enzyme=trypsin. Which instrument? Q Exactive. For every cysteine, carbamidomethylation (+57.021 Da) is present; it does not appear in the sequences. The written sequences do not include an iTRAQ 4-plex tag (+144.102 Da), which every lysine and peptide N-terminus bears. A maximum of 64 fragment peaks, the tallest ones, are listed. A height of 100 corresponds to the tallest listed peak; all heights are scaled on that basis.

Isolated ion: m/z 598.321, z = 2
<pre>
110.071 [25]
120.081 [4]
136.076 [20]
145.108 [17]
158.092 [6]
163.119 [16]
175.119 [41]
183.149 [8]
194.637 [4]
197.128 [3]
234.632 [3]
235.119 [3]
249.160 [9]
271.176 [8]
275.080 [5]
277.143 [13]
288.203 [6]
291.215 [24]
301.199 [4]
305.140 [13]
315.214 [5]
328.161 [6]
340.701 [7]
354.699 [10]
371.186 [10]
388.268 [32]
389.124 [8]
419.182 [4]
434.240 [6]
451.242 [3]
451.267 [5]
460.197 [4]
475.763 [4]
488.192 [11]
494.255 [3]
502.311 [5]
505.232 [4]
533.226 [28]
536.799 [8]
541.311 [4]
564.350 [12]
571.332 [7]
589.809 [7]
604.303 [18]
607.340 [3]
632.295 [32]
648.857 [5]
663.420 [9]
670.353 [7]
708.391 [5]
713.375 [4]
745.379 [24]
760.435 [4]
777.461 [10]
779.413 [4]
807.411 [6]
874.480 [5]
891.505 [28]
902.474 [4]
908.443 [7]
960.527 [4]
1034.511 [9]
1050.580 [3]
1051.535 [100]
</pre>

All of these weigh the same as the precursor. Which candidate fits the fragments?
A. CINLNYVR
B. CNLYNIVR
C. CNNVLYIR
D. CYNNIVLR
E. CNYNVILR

Candidate C. Matching the b and y ions to the spectrum gives 3 for A, 5 for B, 13 for C, 5 for D and 7 for E.

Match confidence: 99%
Annotated peaks:
136.076	imm. Y
145.108	intact tag
158.092	y1-NH3
175.119	y1
271.176	y2-NH3
277.143	a1
288.203	y2
305.140	b1
328.161	internal-NNV
419.182	b2
434.240	y3-NH3
451.267	y3
505.232	a3
533.226	b3
564.350	y4
589.809	precursor-NH3 2+
604.303	a4
632.295	b4
663.420	y5
745.379	b5
760.435	y6-NH3
777.461	y6
874.480	y7-NH3
891.505	y7
908.443	b6